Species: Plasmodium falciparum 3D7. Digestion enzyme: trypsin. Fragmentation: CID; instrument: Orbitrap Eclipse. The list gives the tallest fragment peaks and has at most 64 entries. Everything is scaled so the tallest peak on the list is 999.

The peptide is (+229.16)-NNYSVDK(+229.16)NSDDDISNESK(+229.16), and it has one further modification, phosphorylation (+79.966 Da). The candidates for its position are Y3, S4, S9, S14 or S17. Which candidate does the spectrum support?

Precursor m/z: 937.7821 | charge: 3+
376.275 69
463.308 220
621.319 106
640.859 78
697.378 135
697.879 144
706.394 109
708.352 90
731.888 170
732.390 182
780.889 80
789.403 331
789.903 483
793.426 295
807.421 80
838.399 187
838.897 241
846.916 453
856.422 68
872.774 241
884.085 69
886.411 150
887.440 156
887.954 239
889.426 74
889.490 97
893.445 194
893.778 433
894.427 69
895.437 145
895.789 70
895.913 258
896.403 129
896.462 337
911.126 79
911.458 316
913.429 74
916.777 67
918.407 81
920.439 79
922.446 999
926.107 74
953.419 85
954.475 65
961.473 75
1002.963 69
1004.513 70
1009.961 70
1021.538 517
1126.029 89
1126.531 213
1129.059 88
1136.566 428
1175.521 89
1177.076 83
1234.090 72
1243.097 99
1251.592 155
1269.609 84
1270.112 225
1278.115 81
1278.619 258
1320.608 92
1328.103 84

What is seen for b8 2+ at 697.378, b4 at 708.352 and b6 at 922.446 fits S9 and does not fit S4. There is a fit between y5 at 793.426, y7 at 1021.538 and y8 at 1136.566 and S9, and none between y5 at 793.426, y7 at 1021.538 and y8 at 1136.566 and S14. Putting the modification on S9 matches b3 at 621.319, b8 2+ at 697.378 and b6 at 922.446; putting it on Y3 does not. Site: S9. Peptide: (+229.16)-NNYSVDK(+229.16)NS(+79.97)DDDISNESK(+229.16).

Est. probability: 0.99
Marked peaks: y1 = 376.275, y2 = 463.308, b3 = 621.319, b8 2+ = 697.378, b8 2+ isotope = 697.879, y4 = 706.394, b4 = 708.352, b9-H3PO4 2+ = 731.888, b9-H3PO4 2+ isotope = 732.390, b5-H2O = 789.403, y5 = 793.426, b5 = 807.421, b10 2+ = 838.399, b10 2+ isotope = 838.897, b11-H3PO4 2+ = 846.916, y6-NH3 = 889.490, b11 2+ = 895.913, y12-H3PO4 2+ = 896.462, b6 = 922.446, b12 2+ = 953.419, y13 2+ = 1002.963, y7-NH3 = 1004.513, b13 2+ = 1009.961, y7 = 1021.538, b16-H3PO4 2+ = 1126.029, b16-H3PO4 2+ isotope = 1126.531, y8 = 1136.566, y9 = 1251.592, y10-H3PO4 = 1320.608